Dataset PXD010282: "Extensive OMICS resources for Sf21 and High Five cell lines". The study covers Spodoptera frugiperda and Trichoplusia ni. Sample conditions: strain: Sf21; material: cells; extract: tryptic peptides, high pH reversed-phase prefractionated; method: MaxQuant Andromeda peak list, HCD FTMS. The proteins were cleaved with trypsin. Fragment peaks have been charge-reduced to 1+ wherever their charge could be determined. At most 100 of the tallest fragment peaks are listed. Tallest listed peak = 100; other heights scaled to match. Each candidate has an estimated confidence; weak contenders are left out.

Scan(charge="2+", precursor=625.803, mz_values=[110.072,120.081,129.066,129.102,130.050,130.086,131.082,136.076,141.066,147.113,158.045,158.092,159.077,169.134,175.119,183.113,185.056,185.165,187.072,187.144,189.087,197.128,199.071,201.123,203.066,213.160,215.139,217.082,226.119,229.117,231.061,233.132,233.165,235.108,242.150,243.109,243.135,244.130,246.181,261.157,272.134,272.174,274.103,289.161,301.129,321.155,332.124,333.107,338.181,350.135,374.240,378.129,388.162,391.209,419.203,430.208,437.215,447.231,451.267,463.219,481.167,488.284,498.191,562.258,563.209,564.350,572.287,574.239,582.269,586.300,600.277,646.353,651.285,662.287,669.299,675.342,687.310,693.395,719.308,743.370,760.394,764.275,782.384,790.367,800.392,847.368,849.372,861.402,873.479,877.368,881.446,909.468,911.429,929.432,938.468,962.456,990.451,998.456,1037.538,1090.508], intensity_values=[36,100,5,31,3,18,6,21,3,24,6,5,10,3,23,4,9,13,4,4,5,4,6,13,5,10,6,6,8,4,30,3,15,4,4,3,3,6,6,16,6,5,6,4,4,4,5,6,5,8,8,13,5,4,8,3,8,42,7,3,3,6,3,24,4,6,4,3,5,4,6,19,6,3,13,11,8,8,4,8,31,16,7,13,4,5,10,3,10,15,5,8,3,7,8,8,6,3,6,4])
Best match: N(+0.98)DFLNGTNGAVK (prob. 98%)
Calculated mass: 1249.5939 Da
Intensity explained: 36%
Backbone bonds with an ion: 8 of 11
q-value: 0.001
Residues whose order the peaks leave open: N1-D2, G6-T7, G9-A10
Peak assignments: 147.113 [y1], 246.181 [y2], 374.240 [y4], 488.284 [y5], 646.353 [y7], 760.394 [y8], 873.479 [y9], 231.061 [b2], 378.129 [b3], 877.368 [b8], 129.102 [y1-H2O], 130.086 [y1-NH3], 743.370 [y8-NH3], 203.066 [a2], 350.135 [a3], 849.372 [a8], 243.109 [int NGA], 120.081 [imm F]